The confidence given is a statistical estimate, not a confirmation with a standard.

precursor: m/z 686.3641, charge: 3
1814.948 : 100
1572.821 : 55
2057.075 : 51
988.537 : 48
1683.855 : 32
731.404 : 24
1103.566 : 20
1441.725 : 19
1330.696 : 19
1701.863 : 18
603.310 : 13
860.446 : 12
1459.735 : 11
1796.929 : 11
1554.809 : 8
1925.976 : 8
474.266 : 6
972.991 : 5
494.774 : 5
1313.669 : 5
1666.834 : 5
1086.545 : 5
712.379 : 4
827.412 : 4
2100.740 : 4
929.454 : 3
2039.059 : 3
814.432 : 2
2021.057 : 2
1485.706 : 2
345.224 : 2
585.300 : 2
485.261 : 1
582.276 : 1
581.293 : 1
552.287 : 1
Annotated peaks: 345.224: y3, 474.266: y4, 603.310: y5, 731.404: y6, 860.446: y7, 988.537: y8, 494.774: y8 2+, 1103.566: y9, 552.287: y9 2+, 1330.696: y11, 1459.735: y12, 1572.821: y13, 1701.863: y14, 1814.948: y15, 485.261: b4, 585.300: y5-H2O, 1086.545: y9-NH3, 1313.669: y11-NH3, 1441.725: y12-H2O, 1554.809: y13-H2O, 1683.855: y14-H2O, 1796.929: y15-H2O, 1925.976: y16-H2O, 2057.075: p
Sequence: LELEIENIDKEKEEAVR 0.99
PTMs: none | Monoisotopic mass: 2056.0688 Da | Backbone bonds with an ion: 12 of 16 | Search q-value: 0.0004 | From protein: Class III stress response-related ATPase, AAA+ superfamily (clpC, Q18CA9) | Protein positions: 422-438 | Organism: Clostridioides difficile

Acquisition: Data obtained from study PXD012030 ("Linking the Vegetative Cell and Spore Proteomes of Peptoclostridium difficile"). Organism: Clostridioides difficile 630. The study compares the proteomes of Peptoclostridium difficile vegetative cells and spores. 15N-labelled vegetative cells are mixed with unlabelled spores for relative quantification of proteins shared or specific to each cell form. The sample: strain: 630; method: 15N metabolic labelling; ZIC-HILIC fractionation; nanoLC FT-ICR MS/MS. Proteins were digested with trypsin.